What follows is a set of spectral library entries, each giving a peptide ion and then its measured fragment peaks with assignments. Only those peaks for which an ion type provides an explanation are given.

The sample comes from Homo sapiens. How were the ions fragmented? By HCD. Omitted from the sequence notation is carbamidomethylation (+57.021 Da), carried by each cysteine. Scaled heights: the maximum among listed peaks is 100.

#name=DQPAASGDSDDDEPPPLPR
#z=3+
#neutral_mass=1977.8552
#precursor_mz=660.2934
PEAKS
102.055 ... 16 [imm. E];
175.119 ... 6 [y1];
227.066 ... 8 [b2-NH3];
240.134 ... 13 [internal PAA];
244.093 ... 29 [b2];
245.077 ... 5 [internal DE];
272.172 ... 13 [y2];
290.184 ... 31 [y5^2];
338.711 ... 86 [y6^2];
412.183 ... 7 [b4];
482.309 ... 19 [y4];
483.219 ... 12 [b5];
499.216 ... 6 [internal PAASGD];
570.253 ... 4 [b6];
579.362 ... 57 [y5];
676.414 ... 100 [y6];
787.451 ... 4 [y7-H2O];
805.460 ... 5 [y7];
859.380 ... 4 [y17-H2O^2];
868.395 ... 12 [y17^2]
Probability: 0.99

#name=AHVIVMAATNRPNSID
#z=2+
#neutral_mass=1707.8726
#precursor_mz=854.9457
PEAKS
110.072 ... 16 [imm. H];
181.108 ... 8 [a2];
209.104 ... 83 [b2];
308.172 ... 100 [b3];
393.262 ... 8 [a4];
421.256 ... 33 [b4];
520.325 ... 23 [b5];
545.259 ... 5 [y5];
651.365 ... 12 [b6];
722.405 ... 8 [b7];
793.441 ... 5 [b8];
797.394 ... 6 [y7-H2O];
815.405 ... 7 [y7];
916.450 ... 14 [y8];
987.489 ... 25 [y9];
1058.525 ... 29 [y10];
1189.564 ... 45 [y11];
1288.634 ... 38 [y12];
1401.719 ... 42 [y13];
1500.788 ... 24 [y14]
Probability: 0.99

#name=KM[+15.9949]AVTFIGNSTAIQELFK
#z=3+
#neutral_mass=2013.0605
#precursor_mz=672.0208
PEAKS
120.081 ... 100 [imm. F];
129.103 ... 32 [y1-H2O];
130.087 ... 12 [y1-NH3];
147.113 ... 32 [y1];
172.071 ... 11 [internal GN];
201.123 ... 11 [internal VT];
202.083 ... 11 [internal NS];
258.108 ... 14 [internal QE];
294.181 ... 37 [y2];
371.192 ... 14 [internal IQE];
407.267 ... 13 [y3];
536.311 ... 17 [y4];
647.346 ... 10 [y5-NH3];
664.368 ... 37 [y5];
777.453 ... 54 [y6];
848.489 ... 59 [y7];
949.537 ... 39 [y8];
1036.568 ... 19 [y9];
1190.609 ... 19 [y11-NH3];
1207.631 ... 25 [y11]
Probability: 0.90

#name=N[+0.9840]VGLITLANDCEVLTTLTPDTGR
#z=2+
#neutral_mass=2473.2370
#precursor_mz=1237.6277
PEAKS
175.119 ... 9 [y1];
187.108 ... 5 [a2];
215.103 ... 9 [b2];
215.140 ... 5 [internal IT];
232.141 ... 6 [y2];
270.182 ... 5 [internal VGL];
272.124 ... 37 [b3];
333.188 ... 38 [y3];
357.214 ... 14 [a4];
385.209 ... 37 [b4];
498.294 ... 11 [b5];
545.268 ... 100 [y5];
581.330 ... 22 [b6-H2O];
599.341 ... 13 [b6];
646.316 ... 55 [y6];
694.414 ... 11 [b7-H2O];
712.424 ... 6 [b7];
759.400 ... 15 [y7];
783.463 ... 7 [b8];
860.448 ... 25 [y8];
961.497 ... 35 [y9];
1074.581 ... 32 [y10];
1173.651 ... 11 [y11];
1302.700 ... 6 [y12];
1462.725 ... 14 [y13];
1577.748 ... 12 [y14];
1691.794 ... 24 [y15];
1762.831 ... 31 [y16];
1875.922 ... 10 [y17];
1976.963 ... 17 [y18]
Probability: 0.99